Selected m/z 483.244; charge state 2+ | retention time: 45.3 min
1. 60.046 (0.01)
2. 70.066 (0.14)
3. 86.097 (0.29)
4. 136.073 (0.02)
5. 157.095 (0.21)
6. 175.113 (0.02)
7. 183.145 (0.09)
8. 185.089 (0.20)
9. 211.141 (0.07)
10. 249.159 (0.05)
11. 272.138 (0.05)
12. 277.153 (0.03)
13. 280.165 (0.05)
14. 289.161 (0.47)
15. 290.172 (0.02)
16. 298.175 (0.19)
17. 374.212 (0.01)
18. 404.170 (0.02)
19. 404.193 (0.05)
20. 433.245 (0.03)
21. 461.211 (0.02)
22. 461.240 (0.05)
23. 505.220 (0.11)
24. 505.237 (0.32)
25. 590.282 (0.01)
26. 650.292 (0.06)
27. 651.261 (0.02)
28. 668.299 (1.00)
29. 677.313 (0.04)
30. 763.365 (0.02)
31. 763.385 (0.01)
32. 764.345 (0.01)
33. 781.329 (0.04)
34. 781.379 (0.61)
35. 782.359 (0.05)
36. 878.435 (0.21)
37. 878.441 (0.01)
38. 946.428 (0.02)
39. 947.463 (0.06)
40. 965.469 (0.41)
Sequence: SPIYTDNR, high, 99%
Modified residues: none
Elemental formula: C41H64N12O15
Intensity explained: 92%
Bond coverage: 6 of 7
Neutral mass: 964.473 Da
Explained peaks:
| m/z | ion |
|---|---|
| 60.05 | a1 |
| 70.07 | P immonium |
| 86.10 | L/I immonium |
| 136.07 | Y immonium |
| 157.10 | a2 |
| 183.15 | internal PI-CO |
| 185.09 | b2 |
| 211.14 | internal PI |
| 249.16 | internal IY-CO |
| 272.14 | y2-NH3 |
| 277.15 | internal IY |
| 280.17 | b3-H2O |
| 289.16 | y2 |
| 298.18 | b3 |
| 374.21 | internal PIY |
| 404.19 | y3 |
| 433.25 | a4 |
| 461.24 | b4 |
| 505.24 | y4 |
| 590.28 | internal PIYTD |
| 650.29 | y5-H2O |
| 668.30 | y5 |
| 677.31 | b6 |
| 763.37 | y6-H2O |
| 764.35 | y6-NH3 |
| 781.38 | y6 |
| 878.44 | y7 |
| 965.47 | p |

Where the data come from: The sample: organism: Lactobacillus reuteri; strain: ATCC 23272; material: cell pellet; time: 60 h growth; medium: MRS broth, anaerobic. The protease used was trypsin. The instrument in this experiment was TripleTOF 5600.